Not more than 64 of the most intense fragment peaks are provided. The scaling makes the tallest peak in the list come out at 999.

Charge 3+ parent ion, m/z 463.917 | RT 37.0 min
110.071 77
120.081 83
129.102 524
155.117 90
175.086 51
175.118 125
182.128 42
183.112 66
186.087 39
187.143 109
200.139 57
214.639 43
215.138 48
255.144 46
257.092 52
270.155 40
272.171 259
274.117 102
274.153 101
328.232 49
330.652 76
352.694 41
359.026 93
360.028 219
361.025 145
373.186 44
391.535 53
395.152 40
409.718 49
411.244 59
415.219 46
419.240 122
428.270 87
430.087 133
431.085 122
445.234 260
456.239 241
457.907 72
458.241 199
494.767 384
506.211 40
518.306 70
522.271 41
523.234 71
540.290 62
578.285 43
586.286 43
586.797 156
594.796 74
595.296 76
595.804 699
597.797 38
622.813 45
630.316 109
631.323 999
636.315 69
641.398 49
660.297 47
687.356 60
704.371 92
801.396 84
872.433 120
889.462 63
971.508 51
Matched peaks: y1+ (175.118) | b2-H2O+ (182.128) | b2-NH3+ (183.112) | b2+ (200.139) | y3++ (214.639) | y2-NH3+ (255.144) | b5-NH3++ (270.155) | y2+ (272.171) | y3-NH3+ (411.244) | y3+ (428.270) | precursor-NH3+++ (458.241) | y4-NH3+ (540.290) | y9-H2O++ (586.797) | y9++ (595.804) | y10-NH3++ (622.813) | y10++ (631.323)
Call: KAWVANYERPR, probability 99%
Mods: none
Formula: C63H96N20O16
Monoisotopic mass: 1388.7313 Da
Matched intensity: 39%
Backbone bonds with an ion: 5 of 10
From protein: Cryptochrome-2 (CRY2, Q49AN0)
Taxon: Homo sapiens
Precursor neutral mass: 1388.729 Da

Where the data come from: Sample source (organism): Homo sapiens. Protein cleavage by trypsin. Dissociation method: HCD.